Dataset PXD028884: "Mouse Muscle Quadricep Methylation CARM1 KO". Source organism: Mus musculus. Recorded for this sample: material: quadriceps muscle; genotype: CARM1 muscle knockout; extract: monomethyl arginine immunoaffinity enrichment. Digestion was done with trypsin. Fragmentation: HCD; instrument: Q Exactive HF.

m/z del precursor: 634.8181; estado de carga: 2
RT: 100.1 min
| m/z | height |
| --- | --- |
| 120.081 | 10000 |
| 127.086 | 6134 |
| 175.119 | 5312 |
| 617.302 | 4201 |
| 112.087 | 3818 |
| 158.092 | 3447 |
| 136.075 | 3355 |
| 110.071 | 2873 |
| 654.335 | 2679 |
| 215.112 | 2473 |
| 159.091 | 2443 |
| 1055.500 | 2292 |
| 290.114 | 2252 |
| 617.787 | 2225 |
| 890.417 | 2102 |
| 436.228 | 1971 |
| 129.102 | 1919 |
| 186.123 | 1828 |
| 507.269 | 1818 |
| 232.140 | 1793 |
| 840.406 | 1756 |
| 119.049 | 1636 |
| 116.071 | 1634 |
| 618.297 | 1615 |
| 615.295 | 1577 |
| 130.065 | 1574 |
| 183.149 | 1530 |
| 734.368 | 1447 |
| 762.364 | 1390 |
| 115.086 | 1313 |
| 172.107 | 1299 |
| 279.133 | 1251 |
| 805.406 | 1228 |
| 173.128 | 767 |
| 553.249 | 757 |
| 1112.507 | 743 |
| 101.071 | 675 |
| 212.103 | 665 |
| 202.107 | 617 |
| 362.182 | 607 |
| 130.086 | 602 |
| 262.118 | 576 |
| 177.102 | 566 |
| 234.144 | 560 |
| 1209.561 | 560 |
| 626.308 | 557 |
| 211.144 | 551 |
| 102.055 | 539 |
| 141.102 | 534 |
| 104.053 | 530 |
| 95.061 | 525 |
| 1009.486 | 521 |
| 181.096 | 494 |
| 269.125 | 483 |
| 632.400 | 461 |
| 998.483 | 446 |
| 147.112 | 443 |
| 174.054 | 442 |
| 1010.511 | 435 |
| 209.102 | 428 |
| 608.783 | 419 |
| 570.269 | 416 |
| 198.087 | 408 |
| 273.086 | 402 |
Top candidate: (+57.02)-RGGTWFAGFGR
Chance of being right: 70%
Observed mass: 1267.622 Da
Peak labels:
m/z 112.09: imm. R-NH3
m/z 120.08: imm. F
m/z 158.09: y1-NH3+
m/z 159.09: imm. W
m/z 175.12: y1+
m/z 215.11: y2-NH3+
m/z 232.14: y2+
m/z 262.12: int(GFG)
m/z 362.18: y3-NH3+
m/z 436.23: y4+
m/z 507.27: y5+
m/z 615.30: b5+
m/z 626.31: p-NH3++
m/z 654.34: y6+
m/z 734.37: a6+
m/z 762.36: b6+
m/z 840.41: y7+
m/z 890.42: b8+
m/z 998.48: y9+
m/z 1055.50: y10+